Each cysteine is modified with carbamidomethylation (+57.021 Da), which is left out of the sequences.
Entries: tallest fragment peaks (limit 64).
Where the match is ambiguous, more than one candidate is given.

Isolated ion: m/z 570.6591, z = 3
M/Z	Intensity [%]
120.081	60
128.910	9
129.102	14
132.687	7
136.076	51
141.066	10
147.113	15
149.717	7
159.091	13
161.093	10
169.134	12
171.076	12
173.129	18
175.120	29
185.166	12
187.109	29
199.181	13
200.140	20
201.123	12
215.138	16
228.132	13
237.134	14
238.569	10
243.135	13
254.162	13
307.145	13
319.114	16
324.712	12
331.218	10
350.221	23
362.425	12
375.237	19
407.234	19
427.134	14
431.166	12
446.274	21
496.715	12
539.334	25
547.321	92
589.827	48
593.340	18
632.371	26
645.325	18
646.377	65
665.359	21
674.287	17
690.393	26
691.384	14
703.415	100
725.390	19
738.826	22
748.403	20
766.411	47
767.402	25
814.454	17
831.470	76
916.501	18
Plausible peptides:
#1 VHLLSDTIQGVTATVR - 0.99
Mods: none; Calculated mass: 1708.9472 Da; Mass error: +4.8 ppm; Bonds covered: 10 of 15; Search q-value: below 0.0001; Measured neutral mass: 1708.955 Da
Annotation: 703.415 y7; 547.321 y5; 831.470 y8; 766.411 b7; 175.120 y1; 350.221 b3; 446.274 y4; 665.359 b6; 748.403 b7-H2O; 407.234 y8-H2O^2; 375.237 y3; 173.129 LS-CO internal; 814.454 y8-NH3; 215.138 TI internal; 237.134 b2; 201.123 LS internal

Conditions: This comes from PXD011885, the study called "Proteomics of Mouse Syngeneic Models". In terms of species, the sample is from Mus musculus. The sample: strain: RENCA; tumor type: renal cancer; extract: membrane-enriched fraction. Proteins were subjected to digestion with trypsin. Data were collected with HCD fragmentation on Q Exactive.